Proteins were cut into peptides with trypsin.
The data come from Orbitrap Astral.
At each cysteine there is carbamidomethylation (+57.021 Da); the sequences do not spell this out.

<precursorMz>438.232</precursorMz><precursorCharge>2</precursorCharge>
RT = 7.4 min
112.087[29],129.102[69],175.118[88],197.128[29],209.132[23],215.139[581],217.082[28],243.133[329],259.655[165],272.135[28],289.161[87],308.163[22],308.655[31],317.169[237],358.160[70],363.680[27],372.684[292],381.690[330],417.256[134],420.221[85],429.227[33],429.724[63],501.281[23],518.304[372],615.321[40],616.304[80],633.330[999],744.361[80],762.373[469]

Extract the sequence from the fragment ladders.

The precursor, m/z 438.232 with charge state 2+, has neutral mass 874.449 Da.

From a start of water plus a proton (19.018), the y ions read from the C-terminal end:
y1 175.118: +156.100 = R
y2 289.161: +114.043 = N
y3 417.256: +128.095 = K
y4 518.304: +101.048 = T
y5 633.330: +115.026 = D
y6 762.373: +129.043 = E
MH+ exceeds the last y ion by 113.08, corresponding to L/I

b series, read from the N-terminus, starting from a proton (1.007):
b2 243.133: +242.126 = a gap that could be E + L/I, or K + N
b3 358.160: +115.027 = D

Peptide match LEDTKNR; calc. mass 874.451 Da. Telling L from I takes more than these masses.

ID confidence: confident, 99%
Fragment matches: {"112.09": "imm(R-NH3)", "175.12": "y1", "215.14": "a2", "217.08": "int(DT)", "243.13": "b2", "259.66": "y4++", "272.14": "y2-NH3", "289.16": "y2", "308.16": "y5-H2O++", "308.66": "y5-NH3++", "317.17": "y5++", "358.16": "b3", "372.68": "y6-H2O++", "381.69": "y6++", "417.26": "y3", "429.23": "prec-H2O++", "501.28": "y4-NH3", "518.30": "y4", "615.32": "y5-H2O", "616.30": "y5-NH3", "633.33": "y5", "744.36": "y6-H2O", "762.37": "y6"}